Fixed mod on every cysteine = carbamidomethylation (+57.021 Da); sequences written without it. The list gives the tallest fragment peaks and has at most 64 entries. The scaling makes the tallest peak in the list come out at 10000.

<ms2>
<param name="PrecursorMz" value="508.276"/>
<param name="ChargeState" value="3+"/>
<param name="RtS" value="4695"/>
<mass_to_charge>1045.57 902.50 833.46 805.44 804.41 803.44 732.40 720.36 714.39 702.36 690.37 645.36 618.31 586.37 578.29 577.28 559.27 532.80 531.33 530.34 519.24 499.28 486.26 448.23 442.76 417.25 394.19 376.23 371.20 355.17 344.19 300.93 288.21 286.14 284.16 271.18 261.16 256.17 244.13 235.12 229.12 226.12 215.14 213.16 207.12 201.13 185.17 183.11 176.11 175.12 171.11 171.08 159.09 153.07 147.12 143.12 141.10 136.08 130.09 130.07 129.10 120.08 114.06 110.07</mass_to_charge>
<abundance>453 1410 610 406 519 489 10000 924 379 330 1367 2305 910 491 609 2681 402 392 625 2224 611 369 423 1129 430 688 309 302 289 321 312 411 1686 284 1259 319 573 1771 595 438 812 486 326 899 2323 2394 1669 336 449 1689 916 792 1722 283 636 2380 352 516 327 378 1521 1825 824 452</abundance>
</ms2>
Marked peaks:
175.12,y1
288.21,y2
448.23,y3
577.28,y4
690.37,y5
803.44,y6
1045.57,y8
720.36,b6
833.46,b7
618.31,b10^2
271.18,y2-17
559.27,y4-18
702.36,b6-18
207.12,a2
486.26,internal DKLE
120.08,imm. F
Proposed peptide: SFDKLELLECIR, 99%
Explained intensity: 27%; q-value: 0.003; Protein: Branched-chain-amino-acid aminotransferase, mitochondrial (BCAT2, O15382); Location: 138-149; Protein's organism: Homo sapiens; Precursor neutral mass: 1521.806 Da; Order taken from the database: S1-K4, L5-E6

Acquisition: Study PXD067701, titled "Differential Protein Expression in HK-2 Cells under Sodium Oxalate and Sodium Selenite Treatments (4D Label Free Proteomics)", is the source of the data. The sample originates from Homo sapiens. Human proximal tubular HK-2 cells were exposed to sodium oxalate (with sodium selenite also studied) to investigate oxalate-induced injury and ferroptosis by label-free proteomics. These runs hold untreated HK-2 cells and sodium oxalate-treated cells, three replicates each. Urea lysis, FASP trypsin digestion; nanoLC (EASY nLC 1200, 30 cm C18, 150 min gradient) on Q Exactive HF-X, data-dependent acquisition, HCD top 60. The sample: strain: HK-2; material: cells; treatment: sodium oxalate. The proteins were cleaved with trypsin. Fragment ions were generated by HCD.